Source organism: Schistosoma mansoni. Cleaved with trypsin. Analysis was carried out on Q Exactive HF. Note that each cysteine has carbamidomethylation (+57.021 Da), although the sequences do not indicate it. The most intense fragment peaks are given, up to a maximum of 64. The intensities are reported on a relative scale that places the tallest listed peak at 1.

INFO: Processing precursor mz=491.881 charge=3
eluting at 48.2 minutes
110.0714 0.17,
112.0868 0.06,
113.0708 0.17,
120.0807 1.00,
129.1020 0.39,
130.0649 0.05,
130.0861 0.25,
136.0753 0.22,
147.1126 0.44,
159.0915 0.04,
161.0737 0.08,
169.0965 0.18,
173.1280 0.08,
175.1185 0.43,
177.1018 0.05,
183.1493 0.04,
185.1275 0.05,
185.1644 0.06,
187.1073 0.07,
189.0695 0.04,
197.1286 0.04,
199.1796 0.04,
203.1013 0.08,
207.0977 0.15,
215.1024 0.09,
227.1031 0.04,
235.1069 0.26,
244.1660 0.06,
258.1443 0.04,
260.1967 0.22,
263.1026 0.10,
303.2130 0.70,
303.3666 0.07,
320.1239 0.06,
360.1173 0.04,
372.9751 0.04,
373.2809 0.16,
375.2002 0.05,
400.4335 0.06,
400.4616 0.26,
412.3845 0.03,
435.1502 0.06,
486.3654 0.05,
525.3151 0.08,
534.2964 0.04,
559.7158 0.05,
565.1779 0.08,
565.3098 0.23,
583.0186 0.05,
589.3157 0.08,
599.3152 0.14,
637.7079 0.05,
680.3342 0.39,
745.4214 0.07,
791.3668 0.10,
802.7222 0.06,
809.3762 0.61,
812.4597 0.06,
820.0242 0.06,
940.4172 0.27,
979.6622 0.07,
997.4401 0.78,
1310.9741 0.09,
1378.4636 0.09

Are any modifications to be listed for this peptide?
None to report.

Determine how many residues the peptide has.
Residue count: 12.

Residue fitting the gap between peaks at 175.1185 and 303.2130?
The distance between the peaks is 128.0945, which fits the residue mass of lysine (K), 128.0950.

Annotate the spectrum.
y1 175.1185
y2 303.2130
y4 565.3098
y5 680.3342
y6 809.3762
y7 940.4172
y8 997.4401
b2 215.1024
y6-H2O 791.3668
a2 187.1073
GM-CO internal 161.0737
GM internal 189.0695
DF-CO internal 235.1069
DF internal 263.1026
DFG internal 320.1239
DDFG internal 435.1502
R-NH3 immonium 112.0868
F immonium 120.0807

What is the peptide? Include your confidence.
VDDFGMEDFDKR - very high

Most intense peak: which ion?
m/z 120.0807 corresponds to F immonium, i.e. the immonium ion of phenylalanine.

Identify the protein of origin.
NADH dehydrogenase [ubiquinone] 1 beta subcomplex subunit 6 (G4VSL8), residues 176 to 187.